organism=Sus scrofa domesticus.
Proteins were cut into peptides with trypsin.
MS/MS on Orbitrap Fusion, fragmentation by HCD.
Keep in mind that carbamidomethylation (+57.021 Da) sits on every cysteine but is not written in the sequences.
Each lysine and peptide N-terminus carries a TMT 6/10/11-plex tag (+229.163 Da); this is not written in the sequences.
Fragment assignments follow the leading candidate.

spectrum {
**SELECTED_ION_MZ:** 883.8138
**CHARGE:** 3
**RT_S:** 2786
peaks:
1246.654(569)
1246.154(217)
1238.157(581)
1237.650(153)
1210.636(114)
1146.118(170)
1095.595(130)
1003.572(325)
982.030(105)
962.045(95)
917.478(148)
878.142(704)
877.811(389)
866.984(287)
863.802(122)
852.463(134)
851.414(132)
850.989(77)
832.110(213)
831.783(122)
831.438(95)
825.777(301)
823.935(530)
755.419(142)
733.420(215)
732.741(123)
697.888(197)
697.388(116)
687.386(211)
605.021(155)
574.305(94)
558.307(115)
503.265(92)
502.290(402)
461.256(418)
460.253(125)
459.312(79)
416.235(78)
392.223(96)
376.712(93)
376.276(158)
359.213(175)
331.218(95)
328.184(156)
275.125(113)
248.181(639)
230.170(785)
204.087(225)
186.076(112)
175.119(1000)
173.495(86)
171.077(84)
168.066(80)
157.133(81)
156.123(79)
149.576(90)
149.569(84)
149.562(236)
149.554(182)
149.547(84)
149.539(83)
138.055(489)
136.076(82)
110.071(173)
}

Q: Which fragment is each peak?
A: y1 +R = 175.12, y4 +VAD = 460.25, y7 +KGE = 1003.57, y7(2+) = 502.29, y12(2+) = 866.98, y14(2+) +TE = 982.03, y18(2+) = 1146.12, b1 +E = 359.21, b2 +G = 416.24, b3 +S = 503.27, b4 +A = 574.31, b5 +L = 687.39, b7 +TE = 917.48, b12(2+) = 823.94, b15(2+) +KGE = 1095.60, b18(2+) +VAD = 1238.16, a1 = 331.22, precursor-H2O(3+) = 877.81, precursor-NH3(3+) = 878.14, tag ion = 230.17

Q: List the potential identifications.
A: EGSALTEGAKEDKGEVADR (99%)

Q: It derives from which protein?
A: Protein 4.1 (EPB41L3, A0A8D0YFL2), residues 1246 to 1264; number of other genes with the same peptide: 22.

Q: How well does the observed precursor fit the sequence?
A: Referenced to the computed m/z of 883.8148, the error is -1.1 ppm.